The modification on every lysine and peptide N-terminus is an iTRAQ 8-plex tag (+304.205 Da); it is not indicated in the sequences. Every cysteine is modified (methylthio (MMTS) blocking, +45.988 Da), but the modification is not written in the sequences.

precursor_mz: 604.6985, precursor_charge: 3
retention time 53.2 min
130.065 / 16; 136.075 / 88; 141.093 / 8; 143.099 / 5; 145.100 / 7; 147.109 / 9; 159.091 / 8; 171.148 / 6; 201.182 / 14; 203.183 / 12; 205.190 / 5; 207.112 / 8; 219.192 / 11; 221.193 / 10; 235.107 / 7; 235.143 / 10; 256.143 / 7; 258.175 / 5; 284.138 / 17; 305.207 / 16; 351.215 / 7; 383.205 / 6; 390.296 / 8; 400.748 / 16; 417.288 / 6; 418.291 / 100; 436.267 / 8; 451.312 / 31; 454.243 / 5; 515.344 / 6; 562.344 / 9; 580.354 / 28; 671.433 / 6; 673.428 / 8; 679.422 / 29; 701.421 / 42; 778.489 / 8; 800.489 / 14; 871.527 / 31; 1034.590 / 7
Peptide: LPWVAYVVEK
Match confidence: almost certain, 99%
Alternative assignments: nothing close
Modifications: only the fixed ones; Elemental formula: C74[13C]14H138N18[15N]2O20; Monoisotopic mass: 1811.0807 Da; Mass error: -3.9 ppm; Share of listed intensity explained: 75%; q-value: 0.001; Source protein: Tissue-type plasminogen activator (Plat, A0A0V1JRY1); Position in protein: 103-112; Measured neutral mass: 1811.074 Da
Peak annotations:
130.065 / 16 = unassigned; 136.075 / 88 = imm. Y; 141.093 / 8 = unassigned; 143.099 / 5 = unassigned; 145.100 / 7 = unassigned; 147.109 / 9 = unassigned; 159.091 / 8 = imm. W; 171.148 / 6 = unassigned; 201.182 / 14 = unassigned; 203.183 / 12 = unassigned; 205.190 / 5 = unassigned; 207.112 / 8 = internal AY-CO; 219.192 / 11 = unassigned; 221.193 / 10 = unassigned; 235.107 / 7 = internal AY; 235.143 / 10 = unassigned; 256.143 / 7 = internal PW-CO; 258.175 / 5 = unassigned; 284.138 / 17 = internal PW; 305.207 / 16 = tag ion; 351.215 / 7 = unassigned; 383.205 / 6 = internal PWV; 390.296 / 8 = a1; 400.748 / 16 = unassigned; 417.288 / 6 = unassigned; 418.291 / 100 = b1; 436.267 / 8 = unassigned; 451.312 / 31 = y1; 454.243 / 5 = internal PWVA; 515.344 / 6 = b2; 562.344 / 9 = y2-H2O; 580.354 / 28 = y2; 671.433 / 6 = unassigned; 673.428 / 8 = a3; 679.422 / 29 = y3; 701.421 / 42 = b3; 778.489 / 8 = y4; 800.489 / 14 = b4; 871.527 / 31 = b5; 1034.590 / 7 = b6

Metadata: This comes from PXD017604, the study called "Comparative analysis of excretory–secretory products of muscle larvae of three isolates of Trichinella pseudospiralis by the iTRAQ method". The sample was taken from Trichinella pseudospiralis. Excretory-secretory products of muscle larvae from three geographic isolates of Trichinella pseudospiralis (Russia, USA, Australia) were compared by iTRAQ-based quantitative proteomics. Each isolate was labelled with two iTRAQ channels, and all six were pooled, so every run holds all isolates. Sample details: material: excretory-secretory products of muscle larvae; time: muscle larva stage; isolates mixed: USA, Australia, Russia (2 channels each). Digestion was done with trypsin. The instrument in this experiment was Q Exactive.